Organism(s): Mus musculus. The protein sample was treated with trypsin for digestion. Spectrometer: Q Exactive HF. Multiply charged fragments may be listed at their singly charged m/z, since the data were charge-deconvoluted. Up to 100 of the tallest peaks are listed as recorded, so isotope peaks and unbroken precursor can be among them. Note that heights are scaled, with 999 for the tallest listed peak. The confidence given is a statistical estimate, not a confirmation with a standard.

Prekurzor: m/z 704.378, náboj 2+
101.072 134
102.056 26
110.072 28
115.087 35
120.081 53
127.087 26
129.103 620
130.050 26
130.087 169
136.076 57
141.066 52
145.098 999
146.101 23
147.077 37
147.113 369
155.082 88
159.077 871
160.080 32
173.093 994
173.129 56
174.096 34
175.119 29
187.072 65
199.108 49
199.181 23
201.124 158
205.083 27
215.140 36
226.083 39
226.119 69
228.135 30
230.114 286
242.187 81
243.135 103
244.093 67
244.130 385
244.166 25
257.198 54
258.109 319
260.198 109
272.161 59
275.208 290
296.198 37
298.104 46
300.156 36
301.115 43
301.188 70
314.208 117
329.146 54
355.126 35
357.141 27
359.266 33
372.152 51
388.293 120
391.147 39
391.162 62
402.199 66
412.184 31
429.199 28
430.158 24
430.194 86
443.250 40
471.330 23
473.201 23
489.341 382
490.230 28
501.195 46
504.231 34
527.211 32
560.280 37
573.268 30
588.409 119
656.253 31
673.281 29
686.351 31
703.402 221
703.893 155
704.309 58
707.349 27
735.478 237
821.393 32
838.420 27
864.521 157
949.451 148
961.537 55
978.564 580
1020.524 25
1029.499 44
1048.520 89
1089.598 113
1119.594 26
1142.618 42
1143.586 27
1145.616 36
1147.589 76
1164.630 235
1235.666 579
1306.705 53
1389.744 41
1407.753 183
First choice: TAAE[+57.0215]NEFVTLKK
Probability correct: 90%
Modified residues: carbamidomethylation on E4; Formula: C62H102N16O21; Share of listed intensity explained: 71%; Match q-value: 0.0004; Order not shown by the fragments: none
Explained peaks: 102.06 [E immonium]; 120.08 [F immonium]; 129.10 [y1-H2O]; 130.09 [y1-NH3]; 145.10 [a2]; 146.10 [a2 isotope]; 147.11 [y1]; 155.08 [b2-H2O]; 173.09 [b2]; 173.13 [internal VT-CO]; 174.10 [b2 isotope]; 201.12 [internal VT]; 215.14 [internal TL]; 226.08 [internal NE-H2O]; 226.12 [b3-H2O]; 230.11 [internal AE[+57.0215]-CO]; 242.19 [internal LK]; 244.09 [internal NE]; 244.13 [b3]; 257.20 [y2-H2O]; 258.11 [internal AE[+57.0215]]; 275.21 [y2]; 296.20 [internal VTL-H2O]; 301.12 [internal E[+57.0215]N]; 314.21 [internal VTL]; 329.15 [internal AAE[+57.0215]]; 372.15 [internal AE[+57.0215]N]; 388.29 [y3]; 391.16 [internal NEF]; 402.20 [a4]; 412.18 [b4-H2O]; 430.16 [internal E[+57.0215]NE]; 430.19 [b4]; 471.33 [y4-H2O]; 489.34 [y4]; 490.23 [internal NEFV]; 501.20 [internal AE[+57.0215]NE]; 527.21 [b5-NH3]; 588.41 [y5]; 656.25 [b6-NH3]; 673.28 [b6]; 735.48 [y6]; 864.52 [y7]; 961.54 [y8-NH3]; 978.56 [y8]; 1164.63 [y9]; 1235.67 [y10]; 1306.71 [y11]; 1407.75 [prec]